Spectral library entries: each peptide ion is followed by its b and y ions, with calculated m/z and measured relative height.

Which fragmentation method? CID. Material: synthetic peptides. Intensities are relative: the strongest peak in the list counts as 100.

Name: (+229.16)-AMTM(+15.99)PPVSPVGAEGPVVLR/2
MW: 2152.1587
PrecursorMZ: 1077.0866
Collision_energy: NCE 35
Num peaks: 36
432.248 11 b2
449.261 1 y9^2
498.795 2 y10^2
533.295 26 b3
547.322 2 y11^2
583.393 2 y5
640.414 33 y6
680.331 34 b4
688.898 3 y14^2
737.425 19 y15^2
769.457 6 y7
777.384 4 b5
810.943 2 y16^2
840.494 3 y8
861.466 3 y17^2
874.436 2 b6
897.515 15 y9
926.987 2 y18^2
973.505 9 b7
996.584 13 y10
1060.537 15 b8
1093.636 26 y11
1180.668 20 y12
1256.658 5 b10
1279.737 4 y13
1313.679 1 b11
1376.790 14 y14
1384.717 2 b12
1473.842 100 y15
1513.759 13 b13
1570.781 2 b14
1620.878 4 y16
1667.833 2 b15
1721.925 5 y17
1852.966 1 y18
1979.054 2 b18

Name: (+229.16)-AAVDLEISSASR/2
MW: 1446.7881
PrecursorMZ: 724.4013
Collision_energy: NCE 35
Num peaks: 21
301.207 18 b1
333.188 2 y3
372.244 22 b2
420.220 4 y4
471.313 21 b3
489.249 2 y9^2
507.252 8 y5
586.340 100 b4
620.336 36 y6
699.424 17 b5
749.379 8 y7
828.466 59 b6
862.463 93 y8
941.551 17 b7
977.490 26 y9
1028.583 7 b8
1076.558 17 y10
1115.615 1 b9
1147.595 23 y11
1186.652 2 b10
1273.684 7 b11

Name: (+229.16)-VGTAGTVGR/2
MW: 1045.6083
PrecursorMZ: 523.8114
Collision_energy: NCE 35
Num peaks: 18
175.119 19 y1
216.632 1 y4^2
232.140 3 y2
245.143 2 y5^2
329.239 34 b1
331.209 5 y3
386.260 10 b2
432.257 5 y4
487.308 22 b3
489.278 15 y5
558.345 16 b4
560.315 13 y6
615.366 14 b5
661.363 13 y7
716.414 45 b6
718.384 100 y8
815.482 34 b7
872.504 36 b8